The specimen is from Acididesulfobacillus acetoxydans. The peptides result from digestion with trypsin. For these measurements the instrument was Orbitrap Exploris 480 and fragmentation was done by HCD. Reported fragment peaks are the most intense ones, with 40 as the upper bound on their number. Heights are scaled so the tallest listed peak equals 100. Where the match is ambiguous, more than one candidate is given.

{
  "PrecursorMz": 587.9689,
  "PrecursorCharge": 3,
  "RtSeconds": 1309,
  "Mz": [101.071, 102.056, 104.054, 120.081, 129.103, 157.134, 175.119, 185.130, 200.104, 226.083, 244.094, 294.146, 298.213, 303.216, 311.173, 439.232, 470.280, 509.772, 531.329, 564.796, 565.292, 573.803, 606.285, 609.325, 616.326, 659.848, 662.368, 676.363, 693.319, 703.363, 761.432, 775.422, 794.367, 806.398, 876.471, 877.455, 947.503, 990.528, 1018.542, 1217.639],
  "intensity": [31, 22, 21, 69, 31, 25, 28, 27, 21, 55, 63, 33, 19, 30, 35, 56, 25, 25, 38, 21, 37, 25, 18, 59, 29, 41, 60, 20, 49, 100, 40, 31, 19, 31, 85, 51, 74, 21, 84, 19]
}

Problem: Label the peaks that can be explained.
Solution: 303.216 [y2+ +RK]; 531.329 [y4+ +LD]; 662.368 [y5+ +M]; 761.432 [y6+ +V]; 876.471 [y7+ +D]; 947.503 [y8+ +A]; 1018.542 [y9+ +A]; 509.772 [y9++]; 573.803 [y10++ +Q]; 1217.639 [y11+ +A]; 609.325 [y11++]; 659.848 [y12++ +T]; 703.363 [y13++ +S]; 244.094 [b2+ +EN]; 129.103 [y1-H2O+]; 564.796 [y10-H2O++]; 565.292 [y10-NH3++]; 226.083 [b2-H2O+]; 102.056 [a1+]; 200.104 [int(AQ)]; 101.071 [immonium Q]; 104.054 [immonium M]

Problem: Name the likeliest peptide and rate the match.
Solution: ENISTAQAADVMLDRK - 0.99

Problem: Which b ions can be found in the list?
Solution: b2.

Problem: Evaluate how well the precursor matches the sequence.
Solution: m/z (calc) = 587.9648; error = +6.9 ppm.

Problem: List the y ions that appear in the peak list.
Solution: y2, y4, y5, y6, y7, y8, y9, y10, y11, y12 and y13.